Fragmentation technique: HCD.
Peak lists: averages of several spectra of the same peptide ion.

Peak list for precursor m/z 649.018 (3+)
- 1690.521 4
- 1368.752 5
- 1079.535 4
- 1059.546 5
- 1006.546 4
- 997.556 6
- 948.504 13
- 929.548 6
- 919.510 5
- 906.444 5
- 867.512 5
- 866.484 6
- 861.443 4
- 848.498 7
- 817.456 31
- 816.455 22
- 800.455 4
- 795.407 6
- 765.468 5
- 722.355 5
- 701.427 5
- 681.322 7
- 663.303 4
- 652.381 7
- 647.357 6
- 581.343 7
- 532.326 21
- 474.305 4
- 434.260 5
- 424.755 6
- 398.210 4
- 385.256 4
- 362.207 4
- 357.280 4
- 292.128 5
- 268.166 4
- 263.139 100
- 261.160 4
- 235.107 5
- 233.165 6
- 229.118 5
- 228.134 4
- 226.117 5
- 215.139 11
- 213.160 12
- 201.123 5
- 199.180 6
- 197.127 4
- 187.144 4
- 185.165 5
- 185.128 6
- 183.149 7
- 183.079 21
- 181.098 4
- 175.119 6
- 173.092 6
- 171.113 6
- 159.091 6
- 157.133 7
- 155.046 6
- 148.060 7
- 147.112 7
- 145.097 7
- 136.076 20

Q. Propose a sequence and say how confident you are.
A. RLPVDALTMMGLDFPLR (0.99)

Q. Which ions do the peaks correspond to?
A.
175.12 y1
385.26 y3
424.76 b8-H2O(2+)
532.33 y4
581.34 b5
647.36 y5
652.38 b6
765.47 b7
800.46 y7-NH3
817.46 y7
848.50 b8-H2O
948.50 y8
997.56 b9
1079.54 y9

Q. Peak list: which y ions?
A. y1, y3, y4, y5, y7, y8 and y9.

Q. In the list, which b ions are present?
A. b5, b6, b7 and b9.

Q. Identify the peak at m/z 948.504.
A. The peak at m/z 948.504 is assigned to y8, which represents the last 8 residues (MGLDFPLR), charge 1+.